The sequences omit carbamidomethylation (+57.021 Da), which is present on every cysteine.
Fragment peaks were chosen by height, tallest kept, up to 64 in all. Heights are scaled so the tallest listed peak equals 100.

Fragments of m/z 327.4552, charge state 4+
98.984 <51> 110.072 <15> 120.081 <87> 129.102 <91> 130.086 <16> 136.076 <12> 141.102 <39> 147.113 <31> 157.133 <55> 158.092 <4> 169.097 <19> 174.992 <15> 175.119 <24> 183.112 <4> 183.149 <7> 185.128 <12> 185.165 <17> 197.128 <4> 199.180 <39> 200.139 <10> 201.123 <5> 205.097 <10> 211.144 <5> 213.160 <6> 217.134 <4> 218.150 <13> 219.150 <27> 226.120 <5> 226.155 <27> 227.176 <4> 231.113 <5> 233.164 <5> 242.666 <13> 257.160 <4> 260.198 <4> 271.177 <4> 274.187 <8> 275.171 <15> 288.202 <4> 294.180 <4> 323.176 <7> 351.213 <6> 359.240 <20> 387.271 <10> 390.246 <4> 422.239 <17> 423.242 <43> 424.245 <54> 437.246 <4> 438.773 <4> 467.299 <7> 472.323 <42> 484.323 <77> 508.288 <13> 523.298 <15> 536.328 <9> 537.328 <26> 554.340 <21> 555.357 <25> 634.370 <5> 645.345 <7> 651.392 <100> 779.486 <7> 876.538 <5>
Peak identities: 147.113 is y1; 554.340 is y5; 651.392 is y6; 779.486 is y7; 390.246 is y7 2+; 876.538 is y8; 438.773 is y8 2+; 185.128 is b2; 129.102 is y1-H2O; 130.086 is y1-NH3; 634.370 is y6-NH3; 157.133 is a2; 351.213 is internal PPR; 120.081 is immonium F
Hits:
1. ALVFPKPPRPGK - confident
Modifications: none; Chemical formula: C63H103N17O13; Matched intensity: 35%; Cleavages seen: 6 of 11; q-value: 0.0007; Order taken from the database: A1-L2, V3-F4, P8-G11

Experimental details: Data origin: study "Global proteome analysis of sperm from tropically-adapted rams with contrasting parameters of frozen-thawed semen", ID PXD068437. Species sampled: Ovis aries. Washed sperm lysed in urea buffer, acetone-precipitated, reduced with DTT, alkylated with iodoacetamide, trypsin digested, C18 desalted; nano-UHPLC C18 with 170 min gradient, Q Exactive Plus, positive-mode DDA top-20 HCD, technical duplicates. Conditions of this sample: strain: hair sheep. Proteins were proteolysed with trypsin. Spectrometer: Q Exactive Plus.